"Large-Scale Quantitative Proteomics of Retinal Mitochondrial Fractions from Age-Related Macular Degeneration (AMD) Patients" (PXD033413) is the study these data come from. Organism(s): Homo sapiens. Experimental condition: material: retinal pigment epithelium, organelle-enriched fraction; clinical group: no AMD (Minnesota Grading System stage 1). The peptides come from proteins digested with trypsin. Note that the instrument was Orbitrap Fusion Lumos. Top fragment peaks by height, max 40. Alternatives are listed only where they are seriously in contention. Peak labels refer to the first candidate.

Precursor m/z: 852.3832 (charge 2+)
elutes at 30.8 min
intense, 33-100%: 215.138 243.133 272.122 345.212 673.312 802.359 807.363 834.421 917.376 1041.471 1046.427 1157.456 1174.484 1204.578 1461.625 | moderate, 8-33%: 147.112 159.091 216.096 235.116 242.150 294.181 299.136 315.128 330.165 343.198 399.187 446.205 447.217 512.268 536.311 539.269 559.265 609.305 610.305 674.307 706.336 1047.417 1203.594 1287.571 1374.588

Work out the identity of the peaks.
y1 +K: 147.112
y4 +NDA: 447.217
y6 +PE: 673.312
y7 +E: 802.359
y8 +D: 917.376
y9 +E: 1046.427
y10 +Q: 1174.484
y11 +L: 1287.571
y12 +S: 1374.588
y13 +S: 1461.625
b2 +IE: 243.133
b3 +S: 330.165
y10-NH3: 1157.456
b4-H2O: 399.187
b5-H2O: 512.268
a2: 215.138
LQ internal: 242.150

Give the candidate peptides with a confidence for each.
IESSLQEDEPENDAK
Estimated probability: 99%
Next best: none in contention

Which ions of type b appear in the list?
b2 and b3.

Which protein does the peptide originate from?
Complex I assembly factor TIMMDC1, mitochondrial (TIMMDC1, Q9NPL8), residues 250 to 264.

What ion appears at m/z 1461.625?
The peak at m/z 1461.625 belongs to y13, i.e. the last 13 residues (SSLQEDEPENDAK), charge 1+.

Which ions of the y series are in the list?
y1, y4, y6, y7, y8, y9, y10, y11, y12 and y13.